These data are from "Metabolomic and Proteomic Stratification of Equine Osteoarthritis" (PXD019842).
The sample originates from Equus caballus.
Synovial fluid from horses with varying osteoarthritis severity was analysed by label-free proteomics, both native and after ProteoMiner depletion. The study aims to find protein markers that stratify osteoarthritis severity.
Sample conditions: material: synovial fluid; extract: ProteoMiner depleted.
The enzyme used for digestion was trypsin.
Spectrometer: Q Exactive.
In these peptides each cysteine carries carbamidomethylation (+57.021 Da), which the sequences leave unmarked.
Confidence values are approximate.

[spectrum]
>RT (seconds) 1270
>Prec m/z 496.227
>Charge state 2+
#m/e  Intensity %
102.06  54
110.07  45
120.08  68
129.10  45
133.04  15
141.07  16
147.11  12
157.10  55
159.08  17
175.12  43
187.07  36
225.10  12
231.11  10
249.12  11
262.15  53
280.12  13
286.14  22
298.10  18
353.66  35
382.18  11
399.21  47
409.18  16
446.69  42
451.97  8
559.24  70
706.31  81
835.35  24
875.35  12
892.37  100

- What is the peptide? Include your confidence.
  VGEFCHSR - almost certain

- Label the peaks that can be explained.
  175.12 y1; 262.15 y2; 399.21 y3; 559.24 y4; 280.12 y4++; 706.31 y5; 353.66 y5++; 835.35 y6; 892.37 y7; 446.69 y7++; 157.10 b2; 286.14 b3; 382.18 y3-NH3; 875.35 y7-NH3; 129.10 a2; 159.08 internal-GE-CO; 187.07 internal-GE; 225.10 internal-HS; 298.10 internal-CH; 102.06 Imm-E; 110.07 Imm-H; 120.08 Imm-F; 133.04 Imm-C(cam)

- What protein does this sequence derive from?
  Ubiquitin-like modifier-activating enzyme 1 (UBA1, A0A9L0SGW6), residues 135 to 142.

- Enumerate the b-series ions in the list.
  b2 and b3.

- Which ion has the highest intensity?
  The peak at m/z 892.37 is the ion y7, which here means the last 7 residues (GEFCHSR), charge 1+.